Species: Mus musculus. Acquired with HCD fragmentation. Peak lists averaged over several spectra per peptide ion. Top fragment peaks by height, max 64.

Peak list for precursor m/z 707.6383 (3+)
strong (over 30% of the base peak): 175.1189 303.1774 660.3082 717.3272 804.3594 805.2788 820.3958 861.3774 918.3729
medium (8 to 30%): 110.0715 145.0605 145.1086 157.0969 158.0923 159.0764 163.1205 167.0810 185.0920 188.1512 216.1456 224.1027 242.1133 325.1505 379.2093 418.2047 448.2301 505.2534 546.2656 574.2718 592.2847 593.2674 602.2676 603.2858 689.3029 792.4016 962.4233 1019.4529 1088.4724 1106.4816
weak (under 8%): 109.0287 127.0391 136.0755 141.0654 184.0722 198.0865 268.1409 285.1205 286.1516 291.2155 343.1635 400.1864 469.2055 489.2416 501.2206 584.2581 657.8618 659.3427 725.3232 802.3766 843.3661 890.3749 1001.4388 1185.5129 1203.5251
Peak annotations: immonium Y = 136.0755; internal-GT-H2O = 141.0654; internal-GS = 145.0605; whole tag = 145.1086; internal-PS-CO = 157.0969; y1-NH3 = 158.0923; internal-GT = 159.0764; internal-PS-H2O = 167.0810; y1 = 175.1189; internal-PS = 185.0920; a1 = 188.1512; b1 = 216.1456; internal-PSG-H2O = 224.1027; internal-PSG = 242.1133; y3-NH3 = 286.1516; y3 = 303.1774; internal-PSGT = 343.1635; b2 = 379.2093; y4-H2O = 400.1864; y4 = 418.2047; b3-H3PO4 = 448.2301; y5 = 489.2416; y13-H2O²⁺ = 501.2206; b4-H3PO4 = 505.2534; y6 = 546.2656; b5-H3PO4 = 592.2847; y15-H2O²⁺ = 593.2674; y15²⁺ = 602.2676; y7 = 603.2858; y8 = 660.3082; y9 = 717.3272; y10 = 804.3594; b6 = 805.2788; b7-H3PO4 = 820.3958; y11-H2O = 843.3661; y11 = 861.3774; a7 = 890.3749; b7 = 918.3729; y12 = 962.4233; y13-H2O = 1001.4388; y13 = 1019.4529; y14-H2O = 1088.4724; y14 = 1106.4816; y15-H2O = 1185.5129; y15 = 1203.5251
Peptide: [+144.1021]-AYS[+79.9663]GSDLPSGTGSGGGGADGAR 75%; [+144.1021]-AYSGS[+79.9663]DLPSGTGSGGGGADGAR 25%
Localization is not certain.
Protein: E3 ubiquitin-protein ligase ZNRF2 (Znrf2, Q71FD5)
Location: 16-37
Species: Mus musculus